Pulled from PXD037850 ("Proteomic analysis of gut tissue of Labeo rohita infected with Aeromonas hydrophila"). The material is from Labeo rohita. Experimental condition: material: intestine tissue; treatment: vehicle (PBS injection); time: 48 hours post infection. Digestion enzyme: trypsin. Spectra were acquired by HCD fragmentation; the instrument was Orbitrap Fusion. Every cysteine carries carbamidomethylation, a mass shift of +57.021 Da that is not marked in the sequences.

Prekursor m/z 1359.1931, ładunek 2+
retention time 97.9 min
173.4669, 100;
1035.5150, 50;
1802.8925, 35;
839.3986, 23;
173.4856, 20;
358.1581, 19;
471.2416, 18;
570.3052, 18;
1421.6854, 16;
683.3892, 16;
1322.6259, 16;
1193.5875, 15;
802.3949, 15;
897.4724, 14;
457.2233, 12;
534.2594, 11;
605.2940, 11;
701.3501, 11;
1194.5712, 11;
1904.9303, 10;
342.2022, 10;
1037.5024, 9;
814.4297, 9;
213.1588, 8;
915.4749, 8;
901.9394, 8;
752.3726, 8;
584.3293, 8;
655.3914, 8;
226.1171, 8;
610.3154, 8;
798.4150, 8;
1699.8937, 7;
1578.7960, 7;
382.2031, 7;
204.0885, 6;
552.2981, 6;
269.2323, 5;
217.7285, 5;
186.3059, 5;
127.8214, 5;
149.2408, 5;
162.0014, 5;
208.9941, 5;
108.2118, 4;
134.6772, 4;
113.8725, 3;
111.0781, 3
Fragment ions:
- y4, 534.26
- y5, 605.29
- y6, 752.37
- y7, 839.40
- y9, 1035.52
- y11, 1193.59
- y12, 1322.63
- y13, 1421.69
- y17, 1802.89
- y17^2, 901.94
- b2, 213.16
- b5, 570.31
- b6, 683.39
- b7, 814.43
- b8, 915.47
- b5-H2O, 552.30
- b8-H2O, 897.47
- a6, 655.39
- internal-PQ, 226.12
- internal-LDE, 358.16
- internal-PQGV, 382.20
- internal-LLDE, 471.24
- internal-PQGVVE, 610.32
Assignment: VLLDELMTPQGVVEGTPVSFANSWK
Confidence: 0.99
Could also be: -
Modifications: none | Chemical formula: C123H193N29O38S | Explained intensity: 55% | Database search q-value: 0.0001 | Measured neutral mass: 2716.372 Da | Residues the ladder does not order: V1-L2, L3-E5, P9-V12, G15-T16, P17-V18, N22-K25